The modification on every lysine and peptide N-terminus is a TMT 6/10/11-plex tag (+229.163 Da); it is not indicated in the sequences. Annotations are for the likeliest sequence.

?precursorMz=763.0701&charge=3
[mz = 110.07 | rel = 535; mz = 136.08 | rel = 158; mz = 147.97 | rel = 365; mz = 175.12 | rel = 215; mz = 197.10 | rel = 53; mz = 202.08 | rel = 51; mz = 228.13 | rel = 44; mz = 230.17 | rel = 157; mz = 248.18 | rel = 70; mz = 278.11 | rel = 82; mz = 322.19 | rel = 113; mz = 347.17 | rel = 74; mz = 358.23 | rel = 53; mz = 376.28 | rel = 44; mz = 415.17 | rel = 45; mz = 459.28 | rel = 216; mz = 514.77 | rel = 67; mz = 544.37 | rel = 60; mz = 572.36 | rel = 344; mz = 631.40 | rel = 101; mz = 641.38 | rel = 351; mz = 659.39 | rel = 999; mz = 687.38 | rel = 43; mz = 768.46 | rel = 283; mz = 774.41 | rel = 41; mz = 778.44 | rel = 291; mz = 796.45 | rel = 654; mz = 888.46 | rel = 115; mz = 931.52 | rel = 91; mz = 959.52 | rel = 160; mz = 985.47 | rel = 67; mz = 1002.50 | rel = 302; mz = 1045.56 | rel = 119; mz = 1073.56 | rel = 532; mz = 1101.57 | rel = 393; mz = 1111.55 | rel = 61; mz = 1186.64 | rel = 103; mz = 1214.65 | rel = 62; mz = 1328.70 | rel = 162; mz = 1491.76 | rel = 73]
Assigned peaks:
ion	m/z
y1	175.12
y3	347.17
y6	687.38
y7	774.41
y8	888.46
y9	1002.50
y10	1101.57
y11	1214.65
y12	1328.70
y13	1491.76
b2	358.23
b3	459.28
b4	572.36
b5	659.39
b6	796.45
b7	959.52
b8	1073.56
b9	1186.64
y9-NH3	985.47
b5-H2O	641.38
b6-H2O	778.44
a4	544.37
a5	631.40
a6	768.46
a7	931.52
a8	1045.56
internal NS	202.08
internal NI	228.13
internal YN	278.11
internal HYN	415.17
H immonium	110.07
Y immonium	136.08
whole tag	230.17
Likeliest peptide: GATLSHYNIVNNSNLIGDR, probability 99%
Molecular formula: C95[13C]4H160N29[15N]O32 | Monoisotopic mass: 2286.1919 Da | Precursor error: -1.5 ppm | Intensity explained: 90% | Backbone bonds with an ion: 14 of 18 | Order not shown by the fragments: G1-A2, N14-I16, G17-D18

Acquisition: Taxonomy: Canis lupus familiaris. Recorded for this sample: strain: MDCK-II. Proteolysis was carried out with trypsin. The peptides were measured on Orbitrap Fusion Lumos.